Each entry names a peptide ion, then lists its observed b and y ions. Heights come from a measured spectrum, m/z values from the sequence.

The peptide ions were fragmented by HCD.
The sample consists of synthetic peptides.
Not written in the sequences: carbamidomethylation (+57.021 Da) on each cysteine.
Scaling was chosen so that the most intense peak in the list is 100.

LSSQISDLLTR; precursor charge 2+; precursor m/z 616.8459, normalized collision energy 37
Peak: 175.119 / 21 <y1>
Peak: 201.123 / 34 <b2>
Peak: 276.167 / 10 <y2>
Peak: 389.251 / 11 <y3>
Peak: 416.214 / 7 <b4>
Peak: 502.335 / 40 <y4>
Peak: 617.362 / 21 <y5>
Peak: 704.394 / 100 <y6>
Peak: 817.478 / 64 <y7>
Peak: 945.536 / 9 <y8>
Peak: 1032.568 / 31 <y9>
Peak: 1119.600 / 21 <y10>

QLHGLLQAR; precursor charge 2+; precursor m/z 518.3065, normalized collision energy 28
Peak: 175.119 / 8 <y1>
Peak: 242.150 / 5 <b2>
Peak: 246.156 / 4 <y2>
Peak: 374.215 / 9 <y3>
Peak: 379.209 / 10 <b3>
Peak: 397.735 / 100 <y7²⁺>
Peak: 436.230 / 1 <b4>
Peak: 454.277 / 6 <y8²⁺>
Peak: 487.299 / 17 <y4>
Peak: 600.383 / 10 <y5>
Peak: 657.404 / 58 <y6>
Peak: 662.398 / 1 <b6>
Peak: 794.463 / 45 <y7>

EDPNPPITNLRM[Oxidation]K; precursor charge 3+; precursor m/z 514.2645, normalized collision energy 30
Peak: 147.113 / 1 <y1>
Peak: 245.077 / 4 <b2>
Peak: 294.148 / 1 <y2>
Peak: 339.192 / 1 <y5²⁺>
Peak: 389.716 / 1 <y6²⁺>
Peak: 446.258 / 1 <y7²⁺>
Peak: 450.249 / 1 <y3>
Peak: 494.784 / 15 <y8²⁺>
Peak: 543.310 / 100 <y9²⁺>
Peak: 563.333 / 1 <y4>
Peak: 600.332 / 8 <y10²⁺>
Peak: 648.858 / 7 <y11²⁺>
Peak: 677.376 / 2 <y5>
Peak: 778.424 / 3 <y6>
Peak: 891.508 / 1 <y7>
Peak: 988.561 / 5 <y8>
Peak: 1085.614 / 4 <y9>

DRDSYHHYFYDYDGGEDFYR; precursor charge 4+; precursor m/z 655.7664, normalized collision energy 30
Peak: 175.119 / 23 <y1>
Peak: 243.129 / 4 <y3²⁺>
Peak: 338.182 / 16 <y2>
Peak: 387.162 / 5 <b3>
Peak: 456.191 / 17 <b7²⁺>
Peak: 485.251 / 28 <y3>
Peak: 500.537 / 17 <b11³⁺>
Peak: 537.723 / 19 <b8²⁺>
Peak: 600.278 / 55 <y4>
Peak: 611.257 / 27 <b9²⁺>
Peak: 692.789 / 13 <b10²⁺>
Peak: 729.320 / 14 <y5>
Peak: 750.302 / 100 <b11²⁺>
Peak: 774.317 / 16 <b6>
Peak: 786.342 / 19 <y6>
Peak: 831.834 / 10 <b12²⁺>
Peak: 843.363 / 30 <y7>
Peak: 889.348 / 10 <b13²⁺>
Peak: 911.375 / 7 <b7>
Peak: 917.858 / 8 <b14²⁺>
Peak: 958.390 / 9 <y8>

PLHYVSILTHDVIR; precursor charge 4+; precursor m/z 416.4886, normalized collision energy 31
Peak: 175.119 / 26 <y1>
Peak: 256.137 / 22 <b4²⁺>
Peak: 288.203 / 17 <y2>
Peak: 305.671 / 9 <b5²⁺>
Peak: 320.182 / 76 <y5²⁺>
Peak: 348.203 / 100 <b3>
Peak: 370.706 / 59 <y6²⁺>
Peak: 387.271 / 44 <y3>
Peak: 427.248 / 86 <y7²⁺>
Peak: 483.790 / 16 <y8²⁺>
Peak: 484.937 / 14 <y12³⁺>
Peak: 502.298 / 72 <y4>
Peak: 511.266 / 53 <b4>
Peak: 527.306 / 76 <y9²⁺>
Peak: 576.840 / 19 <y10²⁺>
Peak: 639.357 / 64 <y5>
Peak: 658.372 / 11 <y11²⁺>
Peak: 697.367 / 22 <b6>
Peak: 740.405 / 86 <y6>
Peak: 853.489 / 72 <y7>

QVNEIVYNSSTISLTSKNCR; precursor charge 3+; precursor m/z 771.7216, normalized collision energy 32
Peak: 175.119 / 17 <y1>
Peak: 228.134 / 26 <b2>
Peak: 383.187 / 22 <y6²⁺>
Peak: 449.193 / 23 <y3>
Peak: 471.220 / 30 <b4>
Peak: 539.787 / 9 <y9²⁺>
Peak: 577.287 / 11 <y4>
Peak: 590.311 / 11 <y10²⁺>
Peak: 664.320 / 31 <y5>
Peak: 677.343 / 22 <y12²⁺>
Peak: 734.365 / 27 <y13²⁺>
Peak: 765.367 / 63 <y6>
Peak: 815.896 / 49 <y14²⁺>
Peak: 865.431 / 52 <y15²⁺>
Peak: 878.451 / 27 <y7>
Peak: 965.483 / 100 <y8>
Peak: 1043.515 / 19 <y18²⁺>
Peak: 1078.567 / 22 <y9>
Peak: 1179.615 / 27 <y10>
Peak: 1266.647 / 13 <y11>
Peak: 1353.679 / 12 <y12>

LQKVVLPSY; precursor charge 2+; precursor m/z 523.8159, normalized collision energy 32
Peak: 182.081 / 39 <y1>
Peak: 242.150 / 24 <b2>
Peak: 269.113 / 29 <y2>
Peak: 366.166 / 100 <y3>
Peak: 370.245 / 9 <b3>
Peak: 389.763 / 2 <b7²⁺>
Peak: 433.279 / 1 <b8²⁺>
Peak: 469.313 / 24 <b4>
Peak: 479.250 / 18 <y4>
Peak: 568.382 / 32 <b5>
Peak: 681.466 / 39 <b6>
Peak: 778.519 / 1 <b7>
Peak: 805.482 / 14 <y7>
Peak: 865.551 / 7 <b8>
Peak: 933.540 / 3 <y8>

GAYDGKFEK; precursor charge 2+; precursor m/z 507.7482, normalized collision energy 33
Peak: 129.066 / 16 <b2>
Peak: 147.113 / 100 <y1>
Peak: 276.155 / 45 <y2>
Peak: 292.129 / 5 <b3>
Peak: 362.187 / 4 <y6²⁺>
Peak: 423.224 / 17 <y3>
Peak: 443.719 / 37 <y7²⁺>
Peak: 479.237 / 7 <y8²⁺>
Peak: 551.319 / 3 <y4>
Peak: 608.340 / 34 <y5>
Peak: 723.367 / 58 <y6>
Peak: 886.430 / 31 <y7>

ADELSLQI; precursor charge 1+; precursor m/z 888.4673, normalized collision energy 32
Peak: 187.071 / 56 <b2>
Peak: 260.160 / 21 <y2>
Peak: 316.114 / 100 <b3>
Peak: 429.198 / 27 <b4>
Peak: 516.230 / 23 <b5>
Peak: 757.373 / 13 <b7>

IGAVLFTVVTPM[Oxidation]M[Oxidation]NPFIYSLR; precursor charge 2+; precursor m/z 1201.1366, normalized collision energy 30
Peak: 171.113 / 8 <b2>
Peak: 175.119 / 20 <y1>
Peak: 242.150 / 46 <b3>
Peak: 341.218 / 100 <b4>
Peak: 375.235 / 31 <y3>
Peak: 454.302 / 28 <b5>
Peak: 538.298 / 49 <y4>
Peak: 601.371 / 18 <b6>
Peak: 651.382 / 15 <y5>
Peak: 700.839 / 17 <y11²⁺>
Peak: 702.419 / 23 <b7>
Peak: 801.487 / 17 <b8>
Peak: 895.504 / 39 <y7>
Peak: 900.555 / 15 <b9>
Peak: 1009.547 / 14 <y8>
Peak: 1400.670 / 85 <y11>
Peak: 1501.718 / 57 <y12>
Peak: 1600.786 / 37 <y13>
Peak: 1800.902 / 5 <y15>

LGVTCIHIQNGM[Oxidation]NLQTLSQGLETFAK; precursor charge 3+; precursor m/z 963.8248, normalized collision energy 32
Peak: 147.113 / 17 <y1>
Peak: 171.113 / 14 <b2>
Peak: 183.113 / 8 <y3²⁺>
Peak: 218.150 / 15 <y2>
Peak: 270.181 / 11 <b3>
Peak: 365.218 / 19 <y3>
Peak: 466.266 / 36 <y4>
Peak: 531.260 / 10 <b5>
Peak: 595.309 / 32 <y5>
Peak: 597.308 / 22 <b11²⁺>
Peak: 670.826 / 12 <b12²⁺>
Peak: 727.848 / 38 <b13²⁺>
Peak: 765.414 / 65 <y7>
Peak: 781.403 / 36 <b7>
Peak: 784.390 / 28 <b14²⁺>
Peak: 877.443 / 8 <y16²⁺>
Peak: 893.473 / 26 <y8>
Peak: 894.487 / 34 <b8>
Peak: 980.505 / 100 <y9>
Peak: 1022.545 / 26 <b9>
Peak: 1093.589 / 47 <y10>
Peak: 1123.565 / 6 <y20²⁺>
Peak: 1136.588 / 14 <b10>
Peak: 1193.609 / 13 <b11>
Peak: 1194.636 / 75 <y11>
Peak: 1322.695 / 36 <y12>
Peak: 1340.645 / 15 <b12>
Peak: 1454.688 / 14 <b13>
Peak: 1567.772 / 7 <b14>

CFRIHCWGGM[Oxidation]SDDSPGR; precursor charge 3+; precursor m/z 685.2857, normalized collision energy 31
Peak: 175.119 / 16 <y1>
Peak: 232.140 / 2 <y2>
Peak: 329.193 / 23 <y3>
Peak: 357.679 / 21 <b5²⁺>
Peak: 416.225 / 79 <y4>
Peak: 437.694 / 66 <b6²⁺>
Peak: 464.207 / 20 <b3>
Peak: 530.734 / 25 <b7²⁺>
Peak: 531.252 / 51 <y5>
Peak: 559.245 / 19 <b8²⁺>
Peak: 577.292 / 21 <b4>
Peak: 587.755 / 29 <b9²⁺>
Peak: 646.279 / 25 <y6>
Peak: 661.273 / 14 <b10²⁺>
Peak: 670.753 / 8 <y12²⁺>
Peak: 704.789 / 3 <b11²⁺>
Peak: 714.350 / 100 <b5>
Peak: 733.311 / 67 <y7>
Peak: 739.283 / 4 <y13²⁺>
Peak: 762.302 / 4 <b12²⁺>
Peak: 819.816 / 9 <b13²⁺>
Peak: 863.332 / 4 <b14²⁺>
Peak: 874.381 / 43 <b6>
Peak: 880.346 / 10 <y8>
Peak: 937.368 / 25 <y9>
Peak: 994.389 / 56 <y10>
Peak: 1060.460 / 4 <b7>
Peak: 1117.482 / 14 <b8>
Peak: 1174.503 / 4 <b9>
Peak: 1180.469 / 14 <y11>